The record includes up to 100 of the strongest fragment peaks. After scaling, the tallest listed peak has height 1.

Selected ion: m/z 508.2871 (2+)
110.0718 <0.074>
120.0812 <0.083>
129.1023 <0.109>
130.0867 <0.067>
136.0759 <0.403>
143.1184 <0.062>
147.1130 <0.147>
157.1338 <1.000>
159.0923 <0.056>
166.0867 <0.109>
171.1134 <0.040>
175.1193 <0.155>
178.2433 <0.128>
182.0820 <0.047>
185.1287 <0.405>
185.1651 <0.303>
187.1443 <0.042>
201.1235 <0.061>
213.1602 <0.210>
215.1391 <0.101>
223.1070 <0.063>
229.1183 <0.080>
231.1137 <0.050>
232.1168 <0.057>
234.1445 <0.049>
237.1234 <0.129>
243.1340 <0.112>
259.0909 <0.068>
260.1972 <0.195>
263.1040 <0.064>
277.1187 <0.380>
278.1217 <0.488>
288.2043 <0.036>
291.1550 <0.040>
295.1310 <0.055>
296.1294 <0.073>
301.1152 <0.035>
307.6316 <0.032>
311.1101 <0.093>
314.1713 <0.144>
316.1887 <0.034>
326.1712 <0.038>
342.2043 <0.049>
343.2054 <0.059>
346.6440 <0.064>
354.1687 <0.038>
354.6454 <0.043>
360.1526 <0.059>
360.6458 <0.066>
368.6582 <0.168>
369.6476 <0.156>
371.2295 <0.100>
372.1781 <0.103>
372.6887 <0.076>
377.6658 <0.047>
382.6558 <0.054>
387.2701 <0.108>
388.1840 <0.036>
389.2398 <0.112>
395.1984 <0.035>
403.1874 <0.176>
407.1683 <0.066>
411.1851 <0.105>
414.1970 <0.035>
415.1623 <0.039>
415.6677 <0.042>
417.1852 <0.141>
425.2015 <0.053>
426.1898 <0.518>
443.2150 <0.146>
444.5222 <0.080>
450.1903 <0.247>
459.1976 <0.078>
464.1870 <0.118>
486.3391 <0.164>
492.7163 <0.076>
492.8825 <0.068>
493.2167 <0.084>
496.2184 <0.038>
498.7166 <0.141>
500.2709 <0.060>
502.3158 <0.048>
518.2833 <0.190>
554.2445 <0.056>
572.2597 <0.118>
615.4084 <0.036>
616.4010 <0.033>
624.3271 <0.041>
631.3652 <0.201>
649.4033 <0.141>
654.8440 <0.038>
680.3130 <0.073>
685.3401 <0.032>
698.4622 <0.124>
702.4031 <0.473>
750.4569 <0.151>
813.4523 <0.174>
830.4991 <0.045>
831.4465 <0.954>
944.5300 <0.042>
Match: ALEALEEIK (0.99)
PTMs: none; Elemental formula: C45H78N10O16; Explained intensity: 35%; Cleavages seen: 8 of 8; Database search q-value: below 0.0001; Protein: Pyruvate:ferredoxin oxidoreductase (Moth_0064, Q2RMD6); Position in protein: 605-613; Species: Moorella thermoacetica; Measured neutral mass: 1014.560 Da
Peak labels: 147.1130 = y1; 260.1972 = y2; 389.2398 = y3; 518.2833 = y4; 631.3652 = y5; 316.1887 = y5^2+; 702.4031 = y6; 831.4465 = y7; 944.5300 = y8; 185.1287 = b2; 314.1713 = b3; 129.1023 = y1-H2O; 130.0867 = y1-NH3; 371.2295 = y3-H2O; 500.2709 = y4-H2O; 157.1338 = a2; 354.1687 = int(LEE-H2O); 372.1781 = int(LEE); 443.2150 = int(EALE)
Further peaks fit a co-eluting peptide: HKDDIYTYVVLR [z=3] - 175.1193 = y1; 288.2043 = y2; 387.2701 = y3; 486.3391 = y4; 496.2184 = b4; 649.4033 = y5; 750.4569 = y6

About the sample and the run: Sample source (organism): Moorella thermoacetica ATCC 39073. Recorded for this sample: strain: ATCC 39073. Proteolytic enzyme: trypsin. The mass spectrometer used was Orbitrap Fusion Lumos, with HCD as the fragmentation method.